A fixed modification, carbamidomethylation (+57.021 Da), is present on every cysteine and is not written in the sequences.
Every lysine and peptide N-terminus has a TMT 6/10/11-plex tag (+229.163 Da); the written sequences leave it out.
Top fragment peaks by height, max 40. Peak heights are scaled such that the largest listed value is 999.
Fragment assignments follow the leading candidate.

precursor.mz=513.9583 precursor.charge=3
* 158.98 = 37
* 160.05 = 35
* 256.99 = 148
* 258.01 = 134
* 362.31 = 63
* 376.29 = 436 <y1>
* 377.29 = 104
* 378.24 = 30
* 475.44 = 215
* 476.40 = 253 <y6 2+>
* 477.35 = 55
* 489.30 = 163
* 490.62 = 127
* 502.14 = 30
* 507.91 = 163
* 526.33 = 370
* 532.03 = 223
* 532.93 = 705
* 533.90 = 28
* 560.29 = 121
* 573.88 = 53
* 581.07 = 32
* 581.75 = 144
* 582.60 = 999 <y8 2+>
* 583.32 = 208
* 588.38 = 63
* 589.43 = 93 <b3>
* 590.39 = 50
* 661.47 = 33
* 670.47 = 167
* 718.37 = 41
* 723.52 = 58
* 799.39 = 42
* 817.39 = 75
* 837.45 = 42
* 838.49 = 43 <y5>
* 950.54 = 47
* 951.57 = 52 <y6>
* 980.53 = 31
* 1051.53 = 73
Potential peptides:
#1 M(ox)LVLNCSTK	0.95
Formula: C60[13C]8H120N14[15N]2O19S2; Calculated mass: 1538.8566 Da; Intensity explained: 32%; Protein match: Glycine N-acyltransferase-like protein 3 (GLYATL3, Q5SZD4); Protein positions: 1-9; Observed mass: 1538.853 Da

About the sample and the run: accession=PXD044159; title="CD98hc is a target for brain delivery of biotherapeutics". The sample comes from Homo sapiens. Enzyme used for proteolysis: trypsin. Instrument = Orbitrap Fusion; fragmentation = CID. Fragment masses are of low resolution, good to about 0.5 m/z.